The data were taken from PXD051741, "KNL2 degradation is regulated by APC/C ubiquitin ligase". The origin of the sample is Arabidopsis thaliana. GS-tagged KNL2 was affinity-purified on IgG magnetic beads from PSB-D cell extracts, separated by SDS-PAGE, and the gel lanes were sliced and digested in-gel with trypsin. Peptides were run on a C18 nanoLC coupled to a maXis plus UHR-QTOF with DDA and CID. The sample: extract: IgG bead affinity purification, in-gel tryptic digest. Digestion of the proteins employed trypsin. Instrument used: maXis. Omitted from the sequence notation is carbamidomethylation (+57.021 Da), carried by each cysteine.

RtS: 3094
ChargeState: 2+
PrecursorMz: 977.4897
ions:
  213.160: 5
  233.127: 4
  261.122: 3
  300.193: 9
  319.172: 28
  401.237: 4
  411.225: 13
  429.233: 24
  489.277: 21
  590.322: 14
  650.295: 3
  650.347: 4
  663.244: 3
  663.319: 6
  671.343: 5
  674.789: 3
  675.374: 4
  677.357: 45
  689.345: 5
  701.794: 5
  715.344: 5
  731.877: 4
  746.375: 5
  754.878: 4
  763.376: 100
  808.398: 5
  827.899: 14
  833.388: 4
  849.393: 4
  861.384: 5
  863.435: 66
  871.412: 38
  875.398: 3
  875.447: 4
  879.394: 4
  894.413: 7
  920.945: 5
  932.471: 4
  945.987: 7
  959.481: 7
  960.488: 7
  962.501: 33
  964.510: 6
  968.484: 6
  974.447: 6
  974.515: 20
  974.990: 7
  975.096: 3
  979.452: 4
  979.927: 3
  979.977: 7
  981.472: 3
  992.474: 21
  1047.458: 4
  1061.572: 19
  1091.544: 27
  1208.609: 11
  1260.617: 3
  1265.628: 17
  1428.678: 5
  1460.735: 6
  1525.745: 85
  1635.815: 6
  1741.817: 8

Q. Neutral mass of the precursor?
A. With 1.00728 as the proton mass, (m/z − 1.00728) × 2 = 1952.965 Da.

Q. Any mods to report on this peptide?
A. Reportable modification: yes; oxidation on M8.

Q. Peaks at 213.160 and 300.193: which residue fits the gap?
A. Gap of 87.033 observed, consistent with residue mass 87.032 for serine (S).

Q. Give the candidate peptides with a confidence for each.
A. IVSEPYGM(ox)VVWSTGIGSR, 0.99

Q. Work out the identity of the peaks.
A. y_14++ (763.376), y_14 (1525.745), y_8 (863.435), y_7 (677.357), y_16++ (871.412), y_9 (962.501), y_3 (319.172), b_10 (1091.544), b_4 (429.233), b_9 (992.474), y_5 (489.277), y_10 (1061.572), y_12 (1265.628), y_6 (590.322), y_15++ (827.899), b_4-H2O (411.225), y_11 (1208.609), b_3 (300.193), y_16 (1741.817), precursor-H2O++ (968.484), b_15 (1635.815), int. PYGM(ox)VV (663.319), b_6 (689.345), y_17++ (920.945), b_7 (746.375), b_2 (213.160), b_6-H2O (671.343), int. PY-CO (233.127), a_4 (401.237), int. PY (261.122), b_8-H2O (875.398)

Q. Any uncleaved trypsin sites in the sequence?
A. Missed cleavages: none.

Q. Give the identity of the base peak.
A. m/z 763.376 = y_14++; the last 14 residues (PYGMVVWSTGIGSR), charge 2+.

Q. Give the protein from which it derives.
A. External alternative NAD(P)H-ubiquinone oxidoreductase B4, mitochondrial (NDB4, Q9SKT7), residues 322 to 339 (shared; other genes: 2).

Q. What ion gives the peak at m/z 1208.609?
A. The ion y_11 gives the peak at m/z 1208.609; it corresponds to the last 11 residues (MVVWSTGIGSR), charge 1+.